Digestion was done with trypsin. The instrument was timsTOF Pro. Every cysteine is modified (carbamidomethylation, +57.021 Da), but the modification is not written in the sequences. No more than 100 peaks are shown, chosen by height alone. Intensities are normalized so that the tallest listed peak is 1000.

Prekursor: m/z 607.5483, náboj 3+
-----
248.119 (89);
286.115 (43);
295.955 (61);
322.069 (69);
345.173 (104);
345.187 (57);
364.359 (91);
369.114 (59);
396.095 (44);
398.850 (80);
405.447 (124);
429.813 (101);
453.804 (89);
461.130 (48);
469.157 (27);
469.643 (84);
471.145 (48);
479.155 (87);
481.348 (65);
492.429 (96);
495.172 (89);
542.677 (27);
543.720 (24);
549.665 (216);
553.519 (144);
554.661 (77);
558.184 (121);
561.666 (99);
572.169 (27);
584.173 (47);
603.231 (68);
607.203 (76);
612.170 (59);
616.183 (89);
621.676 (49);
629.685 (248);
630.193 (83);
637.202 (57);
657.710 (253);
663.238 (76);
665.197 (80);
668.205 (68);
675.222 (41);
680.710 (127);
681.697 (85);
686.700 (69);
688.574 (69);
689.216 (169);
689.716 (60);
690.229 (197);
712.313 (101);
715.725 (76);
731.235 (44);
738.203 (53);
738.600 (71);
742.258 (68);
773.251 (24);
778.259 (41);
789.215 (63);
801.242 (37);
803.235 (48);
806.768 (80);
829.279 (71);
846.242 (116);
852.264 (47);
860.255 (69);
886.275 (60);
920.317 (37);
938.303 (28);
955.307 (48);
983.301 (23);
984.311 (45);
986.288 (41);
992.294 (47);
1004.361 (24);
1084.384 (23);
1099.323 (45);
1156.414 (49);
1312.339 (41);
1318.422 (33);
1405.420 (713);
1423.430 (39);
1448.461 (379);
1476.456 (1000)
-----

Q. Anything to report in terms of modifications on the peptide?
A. No modifications to list.

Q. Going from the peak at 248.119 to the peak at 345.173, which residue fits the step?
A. Between the peaks lies a gap of 97.054, matching proline (P), for which the residue mass is 97.053.

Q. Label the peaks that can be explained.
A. y2 at 248.119, y3 at 345.173, int(CHNG) at 469.157, b9(2+) at 549.665, b4 at 572.169, b5-NH3 at 612.170, b10(2+) at 629.685, b13-H2O(2+) at 778.259, b6 at 789.215, b14-NH3(2+) at 829.279, b7 at 846.242, a8 at 955.307, b8 at 983.301, b11 at 1405.420, a12 at 1448.461, b12 at 1476.456

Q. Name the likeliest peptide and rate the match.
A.
1. CCHNGCGHDCFAPTQ (prob. 0.99)

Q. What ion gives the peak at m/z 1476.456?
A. m/z 1476.456 is assigned as b12, that is, the first 12 residues (CCHNGCGHDCFA), charge 1+.

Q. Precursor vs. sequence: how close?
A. Taking 607.5501 as the calculated m/z, the error equals -2.9 ppm.

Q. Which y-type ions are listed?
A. y2 and y3.

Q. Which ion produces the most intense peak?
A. m/z 1476.456 is due to b12, that is, the first 12 residues (CCHNGCGHDCFA), charge 1+.